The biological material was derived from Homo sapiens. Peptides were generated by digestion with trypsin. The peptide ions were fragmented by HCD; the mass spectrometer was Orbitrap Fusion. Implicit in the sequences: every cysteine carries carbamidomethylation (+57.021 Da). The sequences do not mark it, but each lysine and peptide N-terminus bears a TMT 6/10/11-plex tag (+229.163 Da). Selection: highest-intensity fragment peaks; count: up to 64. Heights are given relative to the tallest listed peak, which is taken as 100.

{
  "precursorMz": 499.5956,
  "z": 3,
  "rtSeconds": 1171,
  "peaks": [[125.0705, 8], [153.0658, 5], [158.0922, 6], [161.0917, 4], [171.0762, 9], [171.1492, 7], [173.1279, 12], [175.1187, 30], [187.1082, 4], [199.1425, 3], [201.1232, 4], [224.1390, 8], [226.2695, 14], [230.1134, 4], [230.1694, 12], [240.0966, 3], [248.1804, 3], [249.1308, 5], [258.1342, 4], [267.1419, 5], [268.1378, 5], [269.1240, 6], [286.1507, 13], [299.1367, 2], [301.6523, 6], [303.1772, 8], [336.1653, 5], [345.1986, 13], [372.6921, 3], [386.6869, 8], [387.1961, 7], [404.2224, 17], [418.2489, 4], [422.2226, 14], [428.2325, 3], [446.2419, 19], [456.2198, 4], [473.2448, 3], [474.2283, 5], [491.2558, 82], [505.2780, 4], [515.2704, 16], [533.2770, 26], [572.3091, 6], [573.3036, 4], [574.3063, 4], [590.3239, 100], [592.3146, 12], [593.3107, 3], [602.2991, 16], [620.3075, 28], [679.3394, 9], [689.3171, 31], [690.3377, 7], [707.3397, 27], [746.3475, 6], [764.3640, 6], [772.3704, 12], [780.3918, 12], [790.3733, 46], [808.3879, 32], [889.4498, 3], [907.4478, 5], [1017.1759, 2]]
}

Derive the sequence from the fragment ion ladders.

Precursor record: m/z 499.5956 | charge 3+ | neutral mass 1495.765 Da.

y ions in order from the C-terminus, measured from water plus a proton (19.018):
y1 175.1187: +156.1009 = R
y2 303.1772: +128.0585 = Q
y3 404.2224: +101.0452 = T
y4 491.2558: +87.0334 = S
y5 590.3239: +99.0681 = V
The last y ion falls 906.45 short of MH+, which corresponds to residues not identified by this step

From a start of one proton (1.007), the b ions read from the N-terminal end:
b1 345.1986: +344.1913 = D with the terminal +229.16
b2 446.2419: +101.0433 = T
b3 533.2770: +87.0351 = S
b4 620.3075: +87.0305 = S
b5 707.3397: +87.0322 = S
b6 808.3879: +101.0482 = T
b7 907.4478: +99.0599 = V

DTSSSTVVSTQR, calculated mass 1495.768 Da, is the peptide that was matched.

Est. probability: 0.99
Ions assigned: 590.3239 (y5) | 491.2558 (y4) | 790.3733 (b6-H2O) | 808.3879 (b6) | 175.1187 (y1) | 620.3075 (b4) | 707.3397 (b5) | 533.2770 (b3) | 446.2419 (b2) | 404.2224 (y3) | 515.2704 (b3-H2O) | 602.2991 (b4-H2O) | 286.1507 (y2-NH3) | 345.1986 (b1) | 230.1694 (cleaved tag) | 780.3918 (a6) | 173.1279 (int(TV-CO)) | 592.3146 (a4) | 303.1772 (y2) | 387.1961 (y3-NH3) | 171.1492 (int(VV-CO)) | 158.0922 (y1-NH3) | 572.3091 (y5-H2O) | 474.2283 (y4-NH3) | 907.4478 (b7) | 201.1232 (int(TV)) | 573.3036 (y5-NH3) | 230.1134 (int(TQ)) | 187.1082 (int(VS)) | 505.2780 (a3) | 418.2489 (a2) | 428.2325 (b2-H2O) | 473.2448 (y4-H2O) | 889.4498 (b7-H2O) | 199.1425 (int(VV))